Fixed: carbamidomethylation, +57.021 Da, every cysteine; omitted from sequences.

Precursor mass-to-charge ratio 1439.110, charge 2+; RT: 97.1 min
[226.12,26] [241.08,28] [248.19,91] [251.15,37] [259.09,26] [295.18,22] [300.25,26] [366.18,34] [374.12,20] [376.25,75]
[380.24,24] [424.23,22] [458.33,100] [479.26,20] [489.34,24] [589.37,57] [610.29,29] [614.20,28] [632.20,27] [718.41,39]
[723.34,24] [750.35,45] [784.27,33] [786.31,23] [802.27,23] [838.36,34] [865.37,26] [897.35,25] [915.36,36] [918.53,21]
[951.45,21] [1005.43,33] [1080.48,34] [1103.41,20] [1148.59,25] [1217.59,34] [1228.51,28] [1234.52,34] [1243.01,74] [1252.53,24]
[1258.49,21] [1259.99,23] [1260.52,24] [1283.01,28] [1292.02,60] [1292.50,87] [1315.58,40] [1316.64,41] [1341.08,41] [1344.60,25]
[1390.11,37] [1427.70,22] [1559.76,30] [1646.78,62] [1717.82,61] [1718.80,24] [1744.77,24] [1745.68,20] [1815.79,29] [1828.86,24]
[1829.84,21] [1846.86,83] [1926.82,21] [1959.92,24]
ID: EEEEDSTIEASDQVS(+79.97)DDTVEMPLPK(+4.03)
Confidence: confident
Theoretical neutral mass: 2876.1984 Da; Bond coverage: 11 of 24
Fragment ions:
mz,ion
241.08,b2-H2O
248.19,y2
259.09,b2
374.12,int EED
458.33,y4
589.37,y5
614.20,b5-H2O
632.20,b5
718.41,y6
802.27,b7-H2O
915.36,b8-H2O
918.53,y8
1148.59,y10
1217.59,y11-H3PO4
1315.58,y11
1390.11,prec-H3PO4++
1559.76,y14-H3PO4
1646.78,y15-H3PO4
1717.82,y16-H3PO4
1744.77,y15
1815.79,y16
1846.86,y17-H3PO4
1926.82,y17-H2O

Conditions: Origin (species): Homo sapiens. Conditions of this sample: strain: Jurkat (CD22BBz CAR clone) co-incubated with NALM6; material: cells; time: 15 min co-incubation; extract: phosphopeptides (TiO2 and Fe-NTA enrichment); fraction: high pH fraction 5. The sample was digested using trypsin. Instrument: Q Exactive HF-X (fragmentation by HCD).